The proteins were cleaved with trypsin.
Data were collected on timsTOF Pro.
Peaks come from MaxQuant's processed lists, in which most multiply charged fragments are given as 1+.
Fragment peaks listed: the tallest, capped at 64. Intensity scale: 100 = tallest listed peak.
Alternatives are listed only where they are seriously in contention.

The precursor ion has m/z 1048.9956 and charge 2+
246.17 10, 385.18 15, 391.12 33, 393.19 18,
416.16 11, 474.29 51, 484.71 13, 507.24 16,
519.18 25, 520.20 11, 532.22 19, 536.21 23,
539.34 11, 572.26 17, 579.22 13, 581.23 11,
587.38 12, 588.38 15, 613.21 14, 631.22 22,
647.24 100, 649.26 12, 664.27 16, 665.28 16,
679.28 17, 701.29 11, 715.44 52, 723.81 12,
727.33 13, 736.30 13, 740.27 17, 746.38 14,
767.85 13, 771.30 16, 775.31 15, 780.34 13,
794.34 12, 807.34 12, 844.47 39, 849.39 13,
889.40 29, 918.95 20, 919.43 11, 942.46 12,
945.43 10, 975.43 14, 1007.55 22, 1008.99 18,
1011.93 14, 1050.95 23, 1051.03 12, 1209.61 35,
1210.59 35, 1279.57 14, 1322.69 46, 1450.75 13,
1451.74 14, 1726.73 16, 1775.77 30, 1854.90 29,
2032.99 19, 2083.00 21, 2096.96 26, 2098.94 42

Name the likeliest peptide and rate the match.
1. DQM[Oxidation]QQQLSDYEQLLDVK | 99%

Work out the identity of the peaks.
391.12 = b(3), 474.29 = y(4), 519.18 = b(4), 587.38 = y(5), 647.24 = b(5), 715.44 = y(6), 775.31 = b(6), 844.47 = y(7), 918.95 = y(15)-NH3^2, 975.43 = b(8), 1007.55 = y(8), 1209.61 = y(10), 1322.69 = y(11), 1450.75 = y(12)

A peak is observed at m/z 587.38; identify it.
The peak at m/z 587.38 is y(5): the last 5 residues (LLDVK), charge 1+.

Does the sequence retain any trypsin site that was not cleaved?
None.

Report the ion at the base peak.
The signal at m/z 647.24 is annotated b(5): the first 5 residues (DQMQQ), charge 1+.

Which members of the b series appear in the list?
b3, b4, b5, b6 and b8.